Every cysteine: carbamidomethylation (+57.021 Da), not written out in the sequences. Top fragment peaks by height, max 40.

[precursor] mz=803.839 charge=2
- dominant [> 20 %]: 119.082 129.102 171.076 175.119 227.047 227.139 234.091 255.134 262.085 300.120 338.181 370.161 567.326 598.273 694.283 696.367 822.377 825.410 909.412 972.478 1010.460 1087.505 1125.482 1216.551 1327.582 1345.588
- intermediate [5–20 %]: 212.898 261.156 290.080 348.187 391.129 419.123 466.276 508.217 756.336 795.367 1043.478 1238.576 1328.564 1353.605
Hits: {"TCEEDFEETKYR": "99%"}
Modifications: only the fixed ones; Formula: C67H99N17O27S; Calculated monoisotopic mass: 1605.6617 Da; Share of listed intensity explained: 48%; Backbone bonds with an ion: 10 of 11; Source protein: Uncharacterized protein (DPMN_121836, A0A9D4GNJ1); Location: 345-356; Organism: Dreissena polymorpha; Measured neutral mass: 1605.663 Da
Interpreted peaks:
y10: 1345.588
b2: 262.085
y7: 972.478
y9: 1216.551
y8: 1087.505
y6: 825.410
y5: 696.367
y4: 567.326
y1: 175.119
y2: 338.181
a2: 234.091
y10-H2O: 1327.582
b3: 391.129
int(CE): 290.080
y10-NH3: 1328.564
int(CEE): 419.123
y3: 466.276

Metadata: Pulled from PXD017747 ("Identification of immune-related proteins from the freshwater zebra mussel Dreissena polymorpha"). Sample organism: Dreissena polymorpha. Proteolysis was carried out with trypsin. Mass spectrometer: Q Exactive HF.